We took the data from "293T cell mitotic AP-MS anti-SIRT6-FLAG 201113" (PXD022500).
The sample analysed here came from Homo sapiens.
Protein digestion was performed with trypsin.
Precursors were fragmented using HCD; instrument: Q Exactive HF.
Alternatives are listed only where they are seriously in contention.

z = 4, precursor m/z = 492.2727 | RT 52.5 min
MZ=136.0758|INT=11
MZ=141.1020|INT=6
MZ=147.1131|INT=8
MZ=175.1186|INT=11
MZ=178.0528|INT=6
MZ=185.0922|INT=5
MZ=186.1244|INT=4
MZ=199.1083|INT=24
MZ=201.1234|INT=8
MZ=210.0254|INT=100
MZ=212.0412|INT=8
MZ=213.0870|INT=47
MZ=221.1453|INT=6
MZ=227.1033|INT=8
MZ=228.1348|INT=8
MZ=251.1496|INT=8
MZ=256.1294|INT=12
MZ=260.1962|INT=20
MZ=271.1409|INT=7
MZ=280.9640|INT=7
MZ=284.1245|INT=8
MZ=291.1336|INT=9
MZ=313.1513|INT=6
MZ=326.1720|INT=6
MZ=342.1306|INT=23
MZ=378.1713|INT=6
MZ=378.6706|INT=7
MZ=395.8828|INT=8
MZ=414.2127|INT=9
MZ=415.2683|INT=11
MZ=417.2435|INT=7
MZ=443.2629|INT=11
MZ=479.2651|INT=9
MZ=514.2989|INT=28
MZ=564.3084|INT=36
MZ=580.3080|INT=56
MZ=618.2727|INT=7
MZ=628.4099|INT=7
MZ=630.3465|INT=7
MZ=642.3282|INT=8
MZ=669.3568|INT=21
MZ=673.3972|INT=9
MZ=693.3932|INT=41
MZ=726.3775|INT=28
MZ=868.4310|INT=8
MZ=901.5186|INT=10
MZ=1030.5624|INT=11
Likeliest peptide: [Carbamidomethyl]-SKGLAPDLPEDLYHLIK, low, 55% / SK[Carbamidomethyl]GLAPDLPEDLYHLIK, very low, 15% / something else, very low, 30%
These differ only in where the modification sits.
Measured neutral mass: 1965.062 Da
Labelled peaks (top candidate):
imm. Y	136.0758
y1	147.1131
b2-NH3	256.1294
y2	260.1962
internal APD	284.1245
b3-NH3	313.1513
internal PDL	326.1720
internal PED	342.1306
internal LYH	414.2127
a4	415.2683
b4	443.2629
b5	514.2989
y9^2	564.3084
y11-H2O^2	669.3568
y5	673.3972
b7	726.3775
y7	901.5186
y8	1030.5624